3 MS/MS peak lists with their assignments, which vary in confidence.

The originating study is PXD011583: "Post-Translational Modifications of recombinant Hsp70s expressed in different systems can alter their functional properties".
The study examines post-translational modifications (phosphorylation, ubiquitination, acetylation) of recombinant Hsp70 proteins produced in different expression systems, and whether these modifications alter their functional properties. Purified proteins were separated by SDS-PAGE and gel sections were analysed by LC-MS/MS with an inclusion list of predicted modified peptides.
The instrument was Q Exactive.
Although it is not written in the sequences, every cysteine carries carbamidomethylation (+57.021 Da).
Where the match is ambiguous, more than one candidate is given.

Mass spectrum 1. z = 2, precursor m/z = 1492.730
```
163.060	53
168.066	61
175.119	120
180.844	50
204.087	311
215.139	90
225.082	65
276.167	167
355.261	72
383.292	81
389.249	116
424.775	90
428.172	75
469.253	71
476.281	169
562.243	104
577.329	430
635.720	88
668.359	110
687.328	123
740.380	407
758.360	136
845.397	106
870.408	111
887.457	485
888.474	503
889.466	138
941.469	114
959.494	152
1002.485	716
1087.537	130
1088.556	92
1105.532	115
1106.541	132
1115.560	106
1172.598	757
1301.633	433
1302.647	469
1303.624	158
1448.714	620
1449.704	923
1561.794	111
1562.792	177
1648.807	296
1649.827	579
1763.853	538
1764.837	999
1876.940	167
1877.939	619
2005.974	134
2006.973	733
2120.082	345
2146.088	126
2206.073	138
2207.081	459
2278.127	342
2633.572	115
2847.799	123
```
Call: no peptide assigned

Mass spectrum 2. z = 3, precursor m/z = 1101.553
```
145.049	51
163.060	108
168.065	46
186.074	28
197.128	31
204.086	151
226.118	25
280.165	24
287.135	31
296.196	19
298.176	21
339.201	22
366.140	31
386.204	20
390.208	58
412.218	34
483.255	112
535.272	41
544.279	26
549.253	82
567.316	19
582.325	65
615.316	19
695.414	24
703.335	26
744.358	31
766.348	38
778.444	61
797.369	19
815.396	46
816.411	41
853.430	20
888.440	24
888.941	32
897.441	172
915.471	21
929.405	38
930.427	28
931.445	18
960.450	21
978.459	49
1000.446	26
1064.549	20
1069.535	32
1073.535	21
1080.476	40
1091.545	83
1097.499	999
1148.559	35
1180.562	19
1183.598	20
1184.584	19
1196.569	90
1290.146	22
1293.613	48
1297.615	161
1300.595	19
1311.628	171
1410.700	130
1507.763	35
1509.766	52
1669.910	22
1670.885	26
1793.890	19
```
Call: MK(ac)EIAEAYLGYPVTNAVITVPAYFNDSQR (medium); alternatively (ac)-MKEIAEAYLGYPVTNAVITVPAYFNDSQR (very low)
Peak labels (best match): {"internal PV": 197.128, "internal PVT-18": 280.165, "internal TNA": 287.135, "internal PVT": 298.176, "internal VTNA": 386.204, "y3": 390.208, "internal PVTN": 412.218, "internal PVTNA": 483.255, "b4": 544.279, "y9(2+)": 549.253, "internal PVTNAV": 582.325, "b5": 615.316, "b6": 744.358, "y6": 766.348, "b7": 815.396, "b7 M+1": 816.411, "b16-18(2+)": 888.440, "b16-18(2+) M+1": 888.941, "b16(2+)": 897.441, "y7": 929.405, "b8-18": 960.450, "b8": 978.459, "y8": 1000.446, "y19-17(2+)": 1069.535, "b9-18": 1073.535, "y9-17": 1080.476, "b9": 1091.545, "y9": 1097.499, "b10": 1148.559, "y10": 1196.569, "b11-18": 1293.613, "y11": 1297.615, "b11": 1311.628, "y12": 1410.700, "y13": 1509.766, "b16": 1793.890}

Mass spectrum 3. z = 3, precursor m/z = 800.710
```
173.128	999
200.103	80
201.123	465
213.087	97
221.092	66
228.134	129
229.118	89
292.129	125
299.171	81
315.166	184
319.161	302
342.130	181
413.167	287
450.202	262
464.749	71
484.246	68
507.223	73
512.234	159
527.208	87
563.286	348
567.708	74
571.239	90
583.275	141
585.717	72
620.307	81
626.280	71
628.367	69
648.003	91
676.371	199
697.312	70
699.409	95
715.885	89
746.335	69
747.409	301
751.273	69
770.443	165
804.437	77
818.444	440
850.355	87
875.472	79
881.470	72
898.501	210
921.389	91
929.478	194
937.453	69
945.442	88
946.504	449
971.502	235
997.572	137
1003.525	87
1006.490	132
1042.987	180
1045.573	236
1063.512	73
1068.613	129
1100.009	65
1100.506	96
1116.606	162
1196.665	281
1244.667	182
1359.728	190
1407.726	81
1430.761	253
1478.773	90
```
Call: none found